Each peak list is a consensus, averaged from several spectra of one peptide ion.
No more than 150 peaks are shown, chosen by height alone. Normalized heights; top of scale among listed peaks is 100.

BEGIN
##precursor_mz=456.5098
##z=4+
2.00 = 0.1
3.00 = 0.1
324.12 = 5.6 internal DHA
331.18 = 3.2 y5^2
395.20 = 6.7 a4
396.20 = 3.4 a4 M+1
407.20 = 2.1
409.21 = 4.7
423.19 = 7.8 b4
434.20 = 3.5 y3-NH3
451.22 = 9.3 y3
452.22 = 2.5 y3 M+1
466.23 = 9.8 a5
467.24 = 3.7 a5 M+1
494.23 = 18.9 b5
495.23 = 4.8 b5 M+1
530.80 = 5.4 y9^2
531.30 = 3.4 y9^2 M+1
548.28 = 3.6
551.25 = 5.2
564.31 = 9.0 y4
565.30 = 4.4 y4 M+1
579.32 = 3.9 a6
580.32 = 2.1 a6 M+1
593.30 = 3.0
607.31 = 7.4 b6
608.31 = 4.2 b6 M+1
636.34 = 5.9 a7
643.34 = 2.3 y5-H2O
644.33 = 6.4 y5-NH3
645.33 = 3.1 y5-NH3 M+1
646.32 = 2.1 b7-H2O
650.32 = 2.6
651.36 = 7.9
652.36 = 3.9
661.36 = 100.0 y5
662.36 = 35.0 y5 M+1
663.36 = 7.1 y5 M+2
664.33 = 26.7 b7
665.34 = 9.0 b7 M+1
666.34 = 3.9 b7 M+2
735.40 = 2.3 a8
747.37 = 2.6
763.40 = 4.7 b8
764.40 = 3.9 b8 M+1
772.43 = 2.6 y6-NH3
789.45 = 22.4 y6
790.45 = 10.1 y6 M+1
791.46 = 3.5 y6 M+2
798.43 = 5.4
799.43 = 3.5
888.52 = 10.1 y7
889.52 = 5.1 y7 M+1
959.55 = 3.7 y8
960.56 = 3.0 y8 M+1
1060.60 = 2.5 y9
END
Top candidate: GLDHAIGVTAVKPIFER (99%)
Mods: none | Formula: C83H135N23O23 | Calculated monoisotopic mass: 1822.0101 Da | Cleavages seen: 11 of 16 | Residues whose order the peaks leave open: G1-H4, F15-R17

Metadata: This one is from Zea mays. Fragmentation type: CID.